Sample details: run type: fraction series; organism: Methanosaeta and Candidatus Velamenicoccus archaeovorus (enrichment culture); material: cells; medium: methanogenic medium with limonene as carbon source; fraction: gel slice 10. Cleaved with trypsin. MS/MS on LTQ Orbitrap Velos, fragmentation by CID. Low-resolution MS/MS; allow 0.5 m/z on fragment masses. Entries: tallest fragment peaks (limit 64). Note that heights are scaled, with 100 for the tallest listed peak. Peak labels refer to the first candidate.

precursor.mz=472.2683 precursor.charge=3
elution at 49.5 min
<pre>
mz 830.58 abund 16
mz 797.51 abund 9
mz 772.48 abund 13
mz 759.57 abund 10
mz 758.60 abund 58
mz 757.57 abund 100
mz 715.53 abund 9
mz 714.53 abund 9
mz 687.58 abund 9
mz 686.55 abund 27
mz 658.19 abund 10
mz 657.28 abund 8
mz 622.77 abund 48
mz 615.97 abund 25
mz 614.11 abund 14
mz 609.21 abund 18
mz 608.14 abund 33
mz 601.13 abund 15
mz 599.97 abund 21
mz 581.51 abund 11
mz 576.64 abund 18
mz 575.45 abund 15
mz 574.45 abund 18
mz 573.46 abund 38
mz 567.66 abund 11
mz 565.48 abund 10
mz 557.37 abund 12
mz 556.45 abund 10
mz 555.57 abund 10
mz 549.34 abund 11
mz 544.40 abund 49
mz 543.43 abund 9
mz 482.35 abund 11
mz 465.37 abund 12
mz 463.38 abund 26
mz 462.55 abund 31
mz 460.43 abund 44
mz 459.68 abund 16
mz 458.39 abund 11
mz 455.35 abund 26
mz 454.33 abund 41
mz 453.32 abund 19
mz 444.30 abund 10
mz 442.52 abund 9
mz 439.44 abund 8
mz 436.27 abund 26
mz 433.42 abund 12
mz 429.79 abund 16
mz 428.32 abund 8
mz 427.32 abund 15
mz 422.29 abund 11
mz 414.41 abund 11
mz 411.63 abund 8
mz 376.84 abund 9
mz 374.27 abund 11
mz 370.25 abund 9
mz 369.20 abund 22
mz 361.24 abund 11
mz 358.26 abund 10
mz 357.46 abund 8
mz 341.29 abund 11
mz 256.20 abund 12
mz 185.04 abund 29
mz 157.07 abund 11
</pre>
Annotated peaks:
* 369.20 = b4-H2O
* 374.27 = y3
* 429.79 = y8++
* 436.27 = b9++
* 544.40 = y5
* 557.37 = b6
* 565.48 = y11++
* 622.77 = y12++
* 658.19 = b7
* 757.57 = y7
* 758.60 = y7 iso1
* 772.48 = b8
Hits:
1. GIDTAVTNVGLLNK	99%
Chemical formula: C61H107N17O21 | Calculated mass: 1413.7827 Da | Error: +0.2 ppm | Explained intensity: 32% | Backbone bonds with an ion: 7 of 13 | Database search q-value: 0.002 | Precursor neutral mass: 1413.783 Da | Order not fixed by the main ion series: G1-I2, T4-V6, G10-L11, L12-K14